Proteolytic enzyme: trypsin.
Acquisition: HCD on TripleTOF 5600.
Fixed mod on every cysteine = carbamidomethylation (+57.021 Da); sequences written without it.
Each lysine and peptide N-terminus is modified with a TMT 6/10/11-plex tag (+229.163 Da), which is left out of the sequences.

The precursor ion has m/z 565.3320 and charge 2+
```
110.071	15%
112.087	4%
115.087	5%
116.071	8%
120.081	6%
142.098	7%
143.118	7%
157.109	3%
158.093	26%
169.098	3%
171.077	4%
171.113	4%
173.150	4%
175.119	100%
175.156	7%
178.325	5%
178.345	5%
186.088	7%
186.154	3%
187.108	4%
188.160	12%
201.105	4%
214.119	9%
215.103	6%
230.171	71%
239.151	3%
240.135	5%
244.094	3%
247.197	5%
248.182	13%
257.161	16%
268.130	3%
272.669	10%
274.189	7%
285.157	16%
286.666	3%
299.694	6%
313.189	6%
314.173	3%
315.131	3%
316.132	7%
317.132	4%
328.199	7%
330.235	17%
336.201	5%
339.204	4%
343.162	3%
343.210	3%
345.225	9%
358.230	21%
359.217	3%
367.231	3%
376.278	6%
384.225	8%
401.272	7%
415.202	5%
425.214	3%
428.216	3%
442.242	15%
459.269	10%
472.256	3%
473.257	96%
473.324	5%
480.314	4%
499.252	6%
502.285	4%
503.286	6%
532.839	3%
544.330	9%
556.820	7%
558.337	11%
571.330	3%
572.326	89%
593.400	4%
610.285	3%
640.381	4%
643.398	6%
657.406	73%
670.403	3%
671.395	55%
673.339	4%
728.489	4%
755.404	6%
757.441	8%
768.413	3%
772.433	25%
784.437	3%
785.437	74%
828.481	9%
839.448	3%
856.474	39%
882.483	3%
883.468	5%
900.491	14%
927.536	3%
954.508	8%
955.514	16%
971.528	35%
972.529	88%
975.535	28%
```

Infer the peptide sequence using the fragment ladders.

Given a precursor m/z of 565.3320 and a charge of 2+, the neutral mass equals 1128.649 Da.

Start at 19.018 (water plus a proton) and follow the y series from the C-terminus:
y1 175.119: +156.101 = R
y2 274.189: +99.070 = V
y3 345.225: +71.036 = A
y4 459.269: +114.044 = N
y5 558.337: +99.068 = V
y6 657.406: +99.069 = V
y7 772.433: +115.027 = D
How far from the last y ion to MH+? 357.22 = Q with the terminal +229.16

The b series is read from the N-terminus and starts from a proton (1.007):
b1 358.230: +357.223 = Q with the terminal +229.16
b2 473.257: +115.027 = D
b3 572.326: +99.069 = V
b4 671.395: +99.069 = V
b5 785.437: +114.042 = N
b6 856.474: +71.037 = A
Remainder from the last b ion to MH+ minus water: 255.17 = a mass that would fit R + V

Spectrum assigned to QDVVNAVR (calc. 1128.645 Da).

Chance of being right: 99%
Assignments:
175.119 → y1
274.189 → y2
345.225 → y3
459.269 → y4
558.337 → y5
657.406 → y6
772.433 → y7
358.230 → b1
473.257 → b2
572.326 → b3
671.395 → b4
785.437 → b5
856.474 → b6
157.109 → y1-H2O
158.093 → y1-NH3
257.161 → y2-NH3
328.199 → y3-NH3
442.242 → y4-NH3
640.381 → y6-NH3
755.404 → y7-NH3
768.413 → b5-NH3
839.448 → b6-NH3
330.235 → a1
544.330 → a3
643.398 → a4
757.441 → a5
828.481 → a6
556.820 → parent-NH3++
143.118 → internal AV-CO
171.113 → internal AV
186.088 → internal NA
187.108 → internal DV-CO
214.119 → internal VN
215.103 → internal DV
285.157 → internal VNA
313.189 → internal VVN
314.173 → internal DVV
384.225 → internal VVNA
428.216 → internal DVVN
112.087 → immonium R-NH3
230.171 → intact tag